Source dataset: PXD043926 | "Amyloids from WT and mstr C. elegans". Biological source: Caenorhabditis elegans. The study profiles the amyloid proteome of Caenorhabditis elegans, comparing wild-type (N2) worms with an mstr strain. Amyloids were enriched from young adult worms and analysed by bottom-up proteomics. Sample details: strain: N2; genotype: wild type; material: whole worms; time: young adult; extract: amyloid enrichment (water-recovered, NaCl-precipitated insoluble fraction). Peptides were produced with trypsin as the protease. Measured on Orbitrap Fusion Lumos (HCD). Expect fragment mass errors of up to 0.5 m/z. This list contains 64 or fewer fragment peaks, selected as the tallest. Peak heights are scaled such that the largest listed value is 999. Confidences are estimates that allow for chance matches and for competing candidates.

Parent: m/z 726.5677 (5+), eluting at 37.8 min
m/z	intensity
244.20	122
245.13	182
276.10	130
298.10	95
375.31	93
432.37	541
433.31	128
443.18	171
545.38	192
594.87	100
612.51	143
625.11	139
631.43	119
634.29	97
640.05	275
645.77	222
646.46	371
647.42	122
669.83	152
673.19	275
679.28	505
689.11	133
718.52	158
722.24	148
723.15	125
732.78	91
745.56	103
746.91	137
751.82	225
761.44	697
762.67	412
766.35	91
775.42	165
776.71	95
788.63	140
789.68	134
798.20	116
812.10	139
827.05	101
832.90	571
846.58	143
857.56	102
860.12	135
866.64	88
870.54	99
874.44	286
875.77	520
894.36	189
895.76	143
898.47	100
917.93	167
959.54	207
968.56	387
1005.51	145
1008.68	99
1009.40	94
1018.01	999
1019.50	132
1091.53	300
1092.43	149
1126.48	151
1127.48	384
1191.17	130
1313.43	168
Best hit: VDWAREHLEKQVQVDTVFAQDEMIDTIGVTR (confidence 0.99)
PTMs: none; Molecular formula: C158H250N44O52S; Calculated monoisotopic mass: 3627.7991 Da; Intensity explained: 45%; Backbone bonds with an ion: 15 of 30; Residues whose order the peaks leave open: V1-H7, L8-V14, T16-V17, Q20-D21, T30-R31
Peak labels: 1018.01 = b17++, 761.44 = y7, 832.90 = b21+++, 432.37 = y4, 875.77 = b22+++, 646.46 = y6, 1091.53 = b18++, 874.44 = y8, 545.38 = y5, 894.36 = b7, 917.93 = b15++, 1126.48 = b19++, 1005.51 = y9 or y18++, 860.12 = b14++, 276.10 = y2, 433.31 = y4 iso1, 647.42 = y6 iso1, 857.56 = y8-NH3, 898.47 = y16++, 1008.68 = b17-H2O++, 375.31 = y3